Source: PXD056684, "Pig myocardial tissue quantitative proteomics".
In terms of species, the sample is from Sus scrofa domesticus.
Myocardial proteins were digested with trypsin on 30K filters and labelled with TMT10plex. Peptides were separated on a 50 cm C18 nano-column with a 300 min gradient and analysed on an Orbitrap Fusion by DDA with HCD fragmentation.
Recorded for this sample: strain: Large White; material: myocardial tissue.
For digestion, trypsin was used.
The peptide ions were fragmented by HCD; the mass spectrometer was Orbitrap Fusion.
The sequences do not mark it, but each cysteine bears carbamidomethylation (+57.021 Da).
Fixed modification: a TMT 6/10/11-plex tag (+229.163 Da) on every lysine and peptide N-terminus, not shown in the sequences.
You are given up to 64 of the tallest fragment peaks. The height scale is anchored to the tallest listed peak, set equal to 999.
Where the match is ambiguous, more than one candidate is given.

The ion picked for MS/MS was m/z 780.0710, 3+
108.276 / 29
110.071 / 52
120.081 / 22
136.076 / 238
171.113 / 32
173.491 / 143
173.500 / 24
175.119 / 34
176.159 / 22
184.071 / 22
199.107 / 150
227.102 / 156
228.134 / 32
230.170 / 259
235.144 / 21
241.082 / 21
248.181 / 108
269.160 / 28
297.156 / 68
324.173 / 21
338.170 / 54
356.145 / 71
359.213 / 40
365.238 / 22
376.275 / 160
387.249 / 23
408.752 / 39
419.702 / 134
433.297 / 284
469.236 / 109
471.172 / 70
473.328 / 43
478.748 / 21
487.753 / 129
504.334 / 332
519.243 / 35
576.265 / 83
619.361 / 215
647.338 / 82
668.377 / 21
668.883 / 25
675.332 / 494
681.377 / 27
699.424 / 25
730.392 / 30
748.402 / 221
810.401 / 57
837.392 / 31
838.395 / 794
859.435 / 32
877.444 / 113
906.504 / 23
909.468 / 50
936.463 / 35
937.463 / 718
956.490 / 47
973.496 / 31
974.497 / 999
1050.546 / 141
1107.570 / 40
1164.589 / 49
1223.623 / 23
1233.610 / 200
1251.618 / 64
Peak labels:
mz,ion
376.275,y1 +K
433.297,y2 +G
504.334,y3 +A
619.361,y4 +D
748.402,y5 +E
877.444,y6 +E
974.497,y7 +P
487.753,y7^2
359.213,b1 +E
519.243,b2 +C
576.265,b3 +G
675.332,b4 +V
838.395,b5 +Y
937.463,b6 +V
1050.546,b7 +I
1107.570,b8 +G
1164.589,b9 +G
1251.618,b10 +S
730.392,y5-H2O
859.435,y6-H2O
956.490,y7-H2O
478.748,y7-H2O^2
1233.610,b10-H2O
647.338,a4
810.401,a5
909.468,a6
1223.623,a10
171.113,int IG
199.107,int PE-CO
227.102,int PE
228.134,int IGG
356.145,int PEE
471.172,int PEED
136.076,immonium Y
230.170,intact tag
Sequence: ECGVYVIGGSIPEEDAGK (99%)
Chemical formula: C96[13C]8H166N22[15N]2O34S
Calculated monoisotopic mass: 2337.1928 Da
Mass error: -0.7 ppm
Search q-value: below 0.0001
Residues whose order the peaks leave open: none